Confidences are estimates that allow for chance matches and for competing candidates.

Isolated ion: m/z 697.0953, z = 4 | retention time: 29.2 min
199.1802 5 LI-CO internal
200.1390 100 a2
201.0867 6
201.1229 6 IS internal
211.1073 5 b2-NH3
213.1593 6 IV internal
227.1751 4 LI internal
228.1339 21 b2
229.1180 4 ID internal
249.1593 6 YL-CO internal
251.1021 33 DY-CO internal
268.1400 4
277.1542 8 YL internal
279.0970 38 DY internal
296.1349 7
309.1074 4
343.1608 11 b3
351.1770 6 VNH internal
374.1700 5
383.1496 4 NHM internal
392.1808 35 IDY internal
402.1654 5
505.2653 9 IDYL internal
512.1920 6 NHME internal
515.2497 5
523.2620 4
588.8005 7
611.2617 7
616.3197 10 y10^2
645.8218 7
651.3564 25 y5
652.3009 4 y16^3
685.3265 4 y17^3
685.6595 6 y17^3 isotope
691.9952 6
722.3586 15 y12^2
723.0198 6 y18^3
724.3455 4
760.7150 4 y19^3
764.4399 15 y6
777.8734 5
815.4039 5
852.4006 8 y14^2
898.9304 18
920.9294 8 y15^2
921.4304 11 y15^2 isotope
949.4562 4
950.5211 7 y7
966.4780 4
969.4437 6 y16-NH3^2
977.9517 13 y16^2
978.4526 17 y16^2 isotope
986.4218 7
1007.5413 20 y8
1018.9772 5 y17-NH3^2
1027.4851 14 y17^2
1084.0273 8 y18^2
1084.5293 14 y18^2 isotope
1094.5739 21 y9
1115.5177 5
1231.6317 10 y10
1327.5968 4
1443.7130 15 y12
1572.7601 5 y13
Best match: NIDYLIVNHMEPDHSGWISNFRK (almost certain, 99%)
Elemental formula: C125H185N35O36S
Mass error: +2.8 ppm
Bond coverage: 16 of 22
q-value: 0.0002
Measured neutral mass: 2784.352 Da

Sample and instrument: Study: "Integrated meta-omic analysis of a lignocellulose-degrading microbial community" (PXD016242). Sample conditions: organism: SEM1b microbial consortium (Ruminiclostridium thermocellum, Coprothermobacter proteolyticus, Methanothermobacter thermautotrophicus and others); material: cells from culture; medium: spruce cellulose medium; time: 13 h. Enzyme used for proteolysis: trypsin. These are HCD spectra acquired on Q Exactive.